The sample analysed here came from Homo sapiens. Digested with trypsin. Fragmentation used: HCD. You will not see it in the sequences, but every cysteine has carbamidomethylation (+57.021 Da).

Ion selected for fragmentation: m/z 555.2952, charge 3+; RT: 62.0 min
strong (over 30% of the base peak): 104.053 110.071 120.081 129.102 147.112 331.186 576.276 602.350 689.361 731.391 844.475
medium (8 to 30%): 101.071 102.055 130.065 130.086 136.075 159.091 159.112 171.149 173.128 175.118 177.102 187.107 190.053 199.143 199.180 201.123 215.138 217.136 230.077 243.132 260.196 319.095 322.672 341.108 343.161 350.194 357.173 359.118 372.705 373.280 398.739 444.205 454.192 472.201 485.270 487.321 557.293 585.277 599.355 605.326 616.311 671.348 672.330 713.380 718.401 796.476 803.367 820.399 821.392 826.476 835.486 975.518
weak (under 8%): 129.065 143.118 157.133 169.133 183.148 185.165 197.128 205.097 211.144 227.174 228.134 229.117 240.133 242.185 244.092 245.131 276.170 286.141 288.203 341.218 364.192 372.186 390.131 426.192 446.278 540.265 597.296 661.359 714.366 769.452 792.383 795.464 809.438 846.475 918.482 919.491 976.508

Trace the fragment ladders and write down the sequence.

The precursor's neutral mass is 1662.864 Da, given m/z 555.2952 and charge 3+.

With water plus a proton (19.018) as the starting point, the y ladder from the C-terminus reads:
y1 147.112: +128.094 = K
y2 260.196: +113.084 = L/I
y3 373.280: +113.084 = L/I
y4 487.321: +114.041 = N
y5 602.350: +115.029 = D
y6 731.391: +129.041 = E
y7 844.475: +113.084 = L/I
y8 975.518: +131.043 = M
Last y -> MH+ (whole peptide): 688.35 = a gap (residues unknown)

b series, read from the N-terminus, starting from a proton (1.007):
b2 205.097: +204.090 = tentatively F + G, order unknown
b? 576.276: +371.179 = a gap (residues unknown)
b? 689.361: +113.085 = L/I
b? 820.399: +131.038 = M

From these steps alone: <gap 204.090><gap 371.179>LMLEDNLLK. L = Leu or Ile.

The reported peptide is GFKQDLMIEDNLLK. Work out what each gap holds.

GF accounts for the 204.090 gap (calc. 204.090).
KQD accounts for the 371.179 gap (calc. 371.180).
Whole peptide: calculated 1662.865 Da, measured 1662.864.

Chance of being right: 99%
Explained peaks:
* 147.112 = y1
* 260.196 = y2
* 373.280 = y3
* 487.321 = y4
* 602.350 = y5
* 731.391 = y6
* 844.475 = y7
* 975.518 = y8
* 205.097 = b2
* 576.276 = b5
* 689.361 = b6
* 820.399 = b7
* 129.102 = y1-H2O
* 130.086 = y1-NH3
* 242.185 = y2-H2O
* 713.380 = y6-H2O
* 714.366 = y6-NH3
* 671.348 = b6-H2O
* 672.330 = b6-NH3
* 803.367 = b7-NH3
* 177.102 = a2
* 341.108 = internal EDN-H2O
* 341.218 = internal NLL
* 343.161 = internal DNL
* 357.173 = internal QDL
* 359.118 = internal EDN
* 372.186 = internal KQD
* 472.201 = internal IEDN
* 485.270 = internal KQDL
* 101.071 = immonium Q
* 102.055 = immonium E
* 104.053 = immonium M
* 120.081 = immonium F